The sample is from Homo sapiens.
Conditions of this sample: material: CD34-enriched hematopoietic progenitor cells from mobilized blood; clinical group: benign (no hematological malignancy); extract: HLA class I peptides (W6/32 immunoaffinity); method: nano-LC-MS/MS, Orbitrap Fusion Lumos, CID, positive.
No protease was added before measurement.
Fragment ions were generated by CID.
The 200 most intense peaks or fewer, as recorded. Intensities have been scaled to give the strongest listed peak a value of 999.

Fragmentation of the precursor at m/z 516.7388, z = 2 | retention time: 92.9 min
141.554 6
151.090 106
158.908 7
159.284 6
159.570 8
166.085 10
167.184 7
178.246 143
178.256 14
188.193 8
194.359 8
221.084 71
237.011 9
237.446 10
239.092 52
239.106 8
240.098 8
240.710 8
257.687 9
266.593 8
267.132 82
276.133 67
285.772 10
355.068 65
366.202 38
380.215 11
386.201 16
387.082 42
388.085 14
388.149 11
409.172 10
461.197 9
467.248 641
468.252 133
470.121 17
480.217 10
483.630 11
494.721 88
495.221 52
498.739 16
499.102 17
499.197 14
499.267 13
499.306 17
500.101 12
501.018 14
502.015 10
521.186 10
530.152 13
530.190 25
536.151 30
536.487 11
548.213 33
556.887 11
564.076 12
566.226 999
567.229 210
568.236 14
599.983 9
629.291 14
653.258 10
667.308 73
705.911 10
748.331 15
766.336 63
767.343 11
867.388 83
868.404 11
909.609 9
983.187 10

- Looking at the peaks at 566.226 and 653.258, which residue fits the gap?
  Taking the difference yields 87.032, in agreement with serine (S), residue mass 87.032.

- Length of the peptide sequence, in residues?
  The peptide has 9 residues.

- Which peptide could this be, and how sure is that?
  TEMGFSITF (prob. 0.99)

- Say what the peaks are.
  [(166.085, "y1"), (267.132, "y2"), (380.215, "y3"), (467.248, "y4"), (468.252, "y4 isotope"), (548.213, "b5-H2O"), (566.226, "b5"), (567.229, "b5 isotope"), (568.236, "b5 2nd isotope"), (653.258, "b6"), (748.331, "b7-H2O"), (766.336, "b7"), (767.343, "b7 isotope"), (867.388, "b8")]

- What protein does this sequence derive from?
  Microtubule-actin cross-linking factor 1, isoforms 1/2/3/4/5 (MACF1, Q9UPN3), residues 3036 to 3044.

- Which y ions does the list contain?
  y1, y2, y3 and y4.

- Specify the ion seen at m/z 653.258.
  Ion: b6. m/z: 653.258. Corresponds to the first 6 residues (TEMGFS), charge 1+.